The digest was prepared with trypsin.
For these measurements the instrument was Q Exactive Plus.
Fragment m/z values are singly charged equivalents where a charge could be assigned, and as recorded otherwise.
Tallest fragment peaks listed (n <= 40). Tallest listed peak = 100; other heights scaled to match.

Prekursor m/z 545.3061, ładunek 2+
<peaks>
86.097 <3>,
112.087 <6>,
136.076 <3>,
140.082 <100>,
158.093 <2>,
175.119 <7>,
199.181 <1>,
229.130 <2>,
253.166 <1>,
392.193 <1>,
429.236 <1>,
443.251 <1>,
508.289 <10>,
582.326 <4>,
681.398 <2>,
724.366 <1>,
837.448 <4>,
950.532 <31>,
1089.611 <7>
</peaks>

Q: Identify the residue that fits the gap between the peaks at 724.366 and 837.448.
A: With a residue mass of 113.084, leucine or isoleucine (L/I) matches the gap of 113.082.

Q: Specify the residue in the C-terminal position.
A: R = arginine.

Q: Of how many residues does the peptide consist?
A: It contains 9 residues.

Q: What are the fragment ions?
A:
- 86.097: L/I immonium
- 112.087: R-NH3 immonium
- 136.076: Y immonium
- 158.093: y1-NH3+
- 175.119: y1+
- 229.130: y2-NH3+
- 392.193: y3-NH3+
- 429.236: ITDV internal
- 443.251: IITD internal
- 508.289: y4+
- 724.366: y6+
- 837.448: y7+
- 950.532: y8+

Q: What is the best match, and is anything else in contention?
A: [Acetyl]-PIITDVYAR - strong

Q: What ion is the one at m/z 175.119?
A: The ion y1+ accounts for m/z 175.119: the last residue (R), charge 1+.

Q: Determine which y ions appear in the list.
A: y1, y4, y6, y7 and y8.

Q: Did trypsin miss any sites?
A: No site was missed.

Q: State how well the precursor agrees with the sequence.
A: Using the theoretical m/z of 545.3006, one obtains an error of +10.1 ppm.